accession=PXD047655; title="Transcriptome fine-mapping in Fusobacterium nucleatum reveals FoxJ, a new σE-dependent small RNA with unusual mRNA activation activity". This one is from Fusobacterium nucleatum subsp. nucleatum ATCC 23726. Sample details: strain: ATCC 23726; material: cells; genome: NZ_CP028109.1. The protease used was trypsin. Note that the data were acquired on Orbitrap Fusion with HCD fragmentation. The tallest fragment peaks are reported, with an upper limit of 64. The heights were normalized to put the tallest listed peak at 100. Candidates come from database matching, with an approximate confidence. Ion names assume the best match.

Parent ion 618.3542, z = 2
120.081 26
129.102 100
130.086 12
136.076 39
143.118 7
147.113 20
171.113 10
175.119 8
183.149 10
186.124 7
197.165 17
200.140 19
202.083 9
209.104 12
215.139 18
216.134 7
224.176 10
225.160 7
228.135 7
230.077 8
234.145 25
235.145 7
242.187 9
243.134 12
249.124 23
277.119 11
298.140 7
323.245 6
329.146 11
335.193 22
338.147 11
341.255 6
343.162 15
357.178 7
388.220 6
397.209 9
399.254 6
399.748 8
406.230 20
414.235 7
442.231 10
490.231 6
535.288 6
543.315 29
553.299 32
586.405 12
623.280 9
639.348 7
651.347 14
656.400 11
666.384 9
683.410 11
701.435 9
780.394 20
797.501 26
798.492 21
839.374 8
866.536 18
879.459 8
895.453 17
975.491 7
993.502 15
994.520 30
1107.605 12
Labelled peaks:
129.10 y1-H2O
553.30 y5
994.52 y9
120.08 imm F
234.15 y2
335.19 y3
147.11 y1
406.23 y4
895.45 y8
343.16 internal DNI
130.09 y1-NH3
1107.61 y10
683.41 b6
329.15 internal VDN
224.18 b2-H2O
442.23 internal LVDN
666.38 y6
242.19 b2
225.16 b2-NH3
216.13 y2-H2O
388.22 y4-H2O
341.26 b3
535.29 y5-H2O
323.25 b3-H2O
490.23 internal DNIF
First choice: KLVDNIFATSK
Probability correct: 99%
PTMs: none | Error: +1.4 ppm | Share of listed intensity explained: 47% | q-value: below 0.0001 | Protein match: Aminotransferase (HMPREF0397_0747, D5RC12) | Position in protein: 10-20 | Neutral mass: 1234.694 Da